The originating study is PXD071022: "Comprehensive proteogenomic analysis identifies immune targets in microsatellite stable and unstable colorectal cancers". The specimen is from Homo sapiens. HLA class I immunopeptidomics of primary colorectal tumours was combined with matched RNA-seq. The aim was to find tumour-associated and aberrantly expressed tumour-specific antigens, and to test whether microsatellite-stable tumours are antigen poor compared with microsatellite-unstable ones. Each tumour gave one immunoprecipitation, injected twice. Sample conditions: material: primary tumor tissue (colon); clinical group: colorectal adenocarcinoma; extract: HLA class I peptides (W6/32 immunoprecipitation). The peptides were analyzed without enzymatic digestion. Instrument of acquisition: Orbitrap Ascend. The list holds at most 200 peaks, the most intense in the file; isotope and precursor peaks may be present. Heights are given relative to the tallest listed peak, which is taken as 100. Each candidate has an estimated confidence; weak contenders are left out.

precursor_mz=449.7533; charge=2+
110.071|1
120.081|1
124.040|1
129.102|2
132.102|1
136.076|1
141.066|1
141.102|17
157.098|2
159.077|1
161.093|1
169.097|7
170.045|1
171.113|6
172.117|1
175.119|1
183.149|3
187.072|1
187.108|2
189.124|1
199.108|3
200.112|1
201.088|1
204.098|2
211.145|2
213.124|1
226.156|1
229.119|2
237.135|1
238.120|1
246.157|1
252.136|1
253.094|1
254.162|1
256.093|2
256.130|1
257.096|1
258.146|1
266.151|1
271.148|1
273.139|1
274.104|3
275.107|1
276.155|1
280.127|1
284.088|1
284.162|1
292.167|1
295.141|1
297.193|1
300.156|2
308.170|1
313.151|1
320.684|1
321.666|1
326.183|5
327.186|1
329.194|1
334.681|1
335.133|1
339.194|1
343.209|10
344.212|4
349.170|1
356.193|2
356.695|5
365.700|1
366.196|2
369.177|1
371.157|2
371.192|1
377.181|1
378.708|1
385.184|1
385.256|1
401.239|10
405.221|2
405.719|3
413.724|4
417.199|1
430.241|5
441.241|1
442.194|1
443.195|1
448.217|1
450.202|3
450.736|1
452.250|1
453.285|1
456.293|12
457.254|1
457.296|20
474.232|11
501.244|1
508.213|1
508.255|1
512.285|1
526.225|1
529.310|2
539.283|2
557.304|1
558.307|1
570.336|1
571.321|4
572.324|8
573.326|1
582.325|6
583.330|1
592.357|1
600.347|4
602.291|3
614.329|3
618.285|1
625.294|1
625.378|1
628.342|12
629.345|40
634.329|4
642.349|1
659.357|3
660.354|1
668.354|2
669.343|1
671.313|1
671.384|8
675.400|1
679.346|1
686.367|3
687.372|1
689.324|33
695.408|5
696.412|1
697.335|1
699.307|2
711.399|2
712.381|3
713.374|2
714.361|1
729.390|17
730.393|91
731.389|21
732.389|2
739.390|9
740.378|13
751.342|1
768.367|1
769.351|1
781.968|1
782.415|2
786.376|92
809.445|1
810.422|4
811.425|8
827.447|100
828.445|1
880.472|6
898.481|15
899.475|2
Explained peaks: 204.098 is y2 +NA, 169.097 is b2 +AP, 297.193 is b3 +K, 453.285 is b5 +GV, 582.325 is b6 +E, 695.408 is b7 +I, 809.445 is b8 +N, 187.072 is y2-NH3, 300.156 is y3-NH3, 713.374 is y7-NH3, 405.719 is y8-NH3^2, 141.102 is a2, 441.241 is precursor-NH3^2, 583.330 is b6+i, 696.412 is b7+i
Best match: APKGVEINA - medium
Observed mass: 897.492 Da
Further peaks fit a co-eluting peptide: APTGDLPRA/2 at m/z 449.24, with 246.157 is y2, 343.209 is y3, 442.194 is b5, 456.293 is y4, 571.321 is y5, 628.342 is y6, 729.390 is y7